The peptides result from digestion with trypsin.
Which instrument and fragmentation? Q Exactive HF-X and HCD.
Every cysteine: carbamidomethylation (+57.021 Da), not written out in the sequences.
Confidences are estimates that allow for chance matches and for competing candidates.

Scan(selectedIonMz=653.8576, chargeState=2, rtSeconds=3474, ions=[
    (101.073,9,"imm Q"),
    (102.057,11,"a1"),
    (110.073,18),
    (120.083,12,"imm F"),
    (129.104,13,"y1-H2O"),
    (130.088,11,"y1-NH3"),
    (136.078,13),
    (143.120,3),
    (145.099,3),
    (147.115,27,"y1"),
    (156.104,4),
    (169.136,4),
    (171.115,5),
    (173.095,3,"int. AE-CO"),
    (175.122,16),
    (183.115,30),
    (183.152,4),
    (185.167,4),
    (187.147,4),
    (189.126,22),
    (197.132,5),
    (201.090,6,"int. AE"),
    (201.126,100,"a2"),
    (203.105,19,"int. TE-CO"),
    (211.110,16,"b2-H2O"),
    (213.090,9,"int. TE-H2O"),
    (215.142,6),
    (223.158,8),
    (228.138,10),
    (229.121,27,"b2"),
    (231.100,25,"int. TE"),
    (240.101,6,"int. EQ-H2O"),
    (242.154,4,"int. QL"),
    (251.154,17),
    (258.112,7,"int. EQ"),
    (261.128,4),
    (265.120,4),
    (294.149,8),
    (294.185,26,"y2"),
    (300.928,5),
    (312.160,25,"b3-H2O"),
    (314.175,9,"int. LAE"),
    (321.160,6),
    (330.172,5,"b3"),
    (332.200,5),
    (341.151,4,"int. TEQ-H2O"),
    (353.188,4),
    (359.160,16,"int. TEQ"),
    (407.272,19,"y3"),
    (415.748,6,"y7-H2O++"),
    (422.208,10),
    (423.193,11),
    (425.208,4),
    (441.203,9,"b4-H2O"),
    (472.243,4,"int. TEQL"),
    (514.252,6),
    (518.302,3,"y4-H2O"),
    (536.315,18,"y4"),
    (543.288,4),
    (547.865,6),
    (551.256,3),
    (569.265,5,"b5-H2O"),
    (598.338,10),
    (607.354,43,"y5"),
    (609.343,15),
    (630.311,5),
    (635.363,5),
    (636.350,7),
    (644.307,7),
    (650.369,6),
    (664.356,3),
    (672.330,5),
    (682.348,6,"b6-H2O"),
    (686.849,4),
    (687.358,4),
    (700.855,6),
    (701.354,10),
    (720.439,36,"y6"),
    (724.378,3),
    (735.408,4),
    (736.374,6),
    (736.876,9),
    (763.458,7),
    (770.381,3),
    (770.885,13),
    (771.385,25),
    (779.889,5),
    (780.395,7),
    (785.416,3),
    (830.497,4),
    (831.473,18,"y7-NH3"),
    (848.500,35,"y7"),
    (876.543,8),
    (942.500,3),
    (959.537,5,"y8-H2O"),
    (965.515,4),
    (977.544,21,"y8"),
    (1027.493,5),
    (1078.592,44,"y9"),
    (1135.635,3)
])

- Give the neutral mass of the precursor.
  The m/z less the proton mass (1.00728), all multiplied by 2, is 1305.701 Da.

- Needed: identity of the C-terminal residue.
  Lysine, K.

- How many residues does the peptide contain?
  Its length is 11 residues.

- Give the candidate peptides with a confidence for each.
  EVTEQLAELFK
Probability correct: 0.99

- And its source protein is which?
  PRD domain-containing protein (MX635_09635, A0AAW8REW7, Carnobacterium divergens), residues 54 to 64; it is shared, with other genes numbering 1.